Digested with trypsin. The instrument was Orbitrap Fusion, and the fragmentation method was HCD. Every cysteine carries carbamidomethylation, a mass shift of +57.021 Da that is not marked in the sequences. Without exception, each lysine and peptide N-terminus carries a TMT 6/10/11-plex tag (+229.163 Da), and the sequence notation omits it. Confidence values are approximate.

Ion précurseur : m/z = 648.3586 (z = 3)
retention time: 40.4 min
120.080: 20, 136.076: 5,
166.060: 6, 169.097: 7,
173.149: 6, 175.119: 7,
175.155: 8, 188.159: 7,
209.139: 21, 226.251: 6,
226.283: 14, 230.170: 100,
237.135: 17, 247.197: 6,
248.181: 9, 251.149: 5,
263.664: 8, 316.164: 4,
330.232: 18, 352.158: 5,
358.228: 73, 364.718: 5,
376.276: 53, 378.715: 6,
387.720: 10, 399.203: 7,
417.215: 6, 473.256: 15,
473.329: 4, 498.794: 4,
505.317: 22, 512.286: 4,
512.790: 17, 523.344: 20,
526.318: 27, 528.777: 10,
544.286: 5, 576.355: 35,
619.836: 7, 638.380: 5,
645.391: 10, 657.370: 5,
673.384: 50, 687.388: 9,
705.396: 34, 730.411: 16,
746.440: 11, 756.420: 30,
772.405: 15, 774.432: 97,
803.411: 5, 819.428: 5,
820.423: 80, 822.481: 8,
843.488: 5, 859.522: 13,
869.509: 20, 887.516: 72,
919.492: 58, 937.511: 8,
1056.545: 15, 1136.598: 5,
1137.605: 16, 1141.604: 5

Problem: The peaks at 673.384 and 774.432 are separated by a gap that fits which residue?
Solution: Taking the difference yields 101.048, in agreement with threonine (T), residue mass 101.048.

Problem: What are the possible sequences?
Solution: QPAFTIHVDEAEK
Certainty: almost certain

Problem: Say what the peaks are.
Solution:
ion	m/z
imm. F	120.08
internal PA	169.10
internal HV-CO	209.14
tag ion	230.17
internal HV	237.14
internal IH	251.15
internal PAF	316.16
a1	330.23
internal HVD	352.16
b1	358.23
y1	376.28
internal PAFT	417.22
y10+++	473.26
y2	505.32
b7++	512.79
b3	526.32
y7++	528.78
y3	576.36
b9++	619.84
a4	645.39
b4	673.38
y4-H2O	687.39
y4	705.40
a5	746.44
b5-H2O	756.42
b5	774.43
y5	820.42
a6	859.52
b6-H2O	869.51
b6	887.52
y6	919.49
y7	1056.55